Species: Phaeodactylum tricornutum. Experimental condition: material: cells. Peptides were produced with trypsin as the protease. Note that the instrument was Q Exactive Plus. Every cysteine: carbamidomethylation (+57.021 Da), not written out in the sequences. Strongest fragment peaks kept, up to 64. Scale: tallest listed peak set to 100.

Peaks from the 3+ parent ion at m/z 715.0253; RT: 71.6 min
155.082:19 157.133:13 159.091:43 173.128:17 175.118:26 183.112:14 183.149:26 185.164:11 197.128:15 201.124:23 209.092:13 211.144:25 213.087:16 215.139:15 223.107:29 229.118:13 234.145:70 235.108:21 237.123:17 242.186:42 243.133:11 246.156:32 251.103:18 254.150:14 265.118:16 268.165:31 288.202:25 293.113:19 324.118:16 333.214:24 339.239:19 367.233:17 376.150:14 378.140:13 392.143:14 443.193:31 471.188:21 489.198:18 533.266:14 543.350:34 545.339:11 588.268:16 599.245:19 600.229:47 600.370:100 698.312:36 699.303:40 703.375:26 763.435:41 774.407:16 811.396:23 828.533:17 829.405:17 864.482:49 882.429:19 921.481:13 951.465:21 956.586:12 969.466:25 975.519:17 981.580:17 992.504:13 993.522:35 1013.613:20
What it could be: {"QPDFEVLASYETYGPLVSK": 0.90}
Calculated monoisotopic mass: 2142.0521 Da
Share of listed intensity explained: 64%
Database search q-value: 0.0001
Source protein: Uncharacterized protein (PTTT1_LOCUS19524, A0A8J9TKH5)
Protein's organism: Phaeodactylum tricornutum
Order not shown by the fragments: Q1-L7, A8-Y10, P15-L16, S18-K19
Fragment matches: 155.082 [internal GP], 183.149 [internal PL-CO], 201.124 [internal EV-CO], 209.092 [b2-NH3], 211.144 [internal PL], 213.087 [internal PD], 215.139 [y4-NH3^2], 223.107 [internal SY-CO], 229.118 [internal EV], 234.145 [y2], 237.123 [internal TY-CO], 251.103 [internal SY], 265.118 [internal TY], 268.165 [internal GPL], 293.113 [internal YE], 324.118 [b3-NH3], 333.214 [y3], 367.233 [internal GPLV], 392.143 [internal DFE], 471.188 [b4-NH3], 489.198 [internal PDFE], 543.350 [y5], 588.268 [internal PDFEV], 599.245 [b5-H2O], 600.229 [b5-NH3], 600.370 [y6], 698.312 [b6-H2O], 699.303 [b6-NH3], 763.435 [y7], 811.396 [b7-H2O], 829.405 [b7], 864.482 [y8], 882.429 [b8-H2O], 969.466 [b9-H2O], 975.519 [y9-H2O], 993.522 [y9]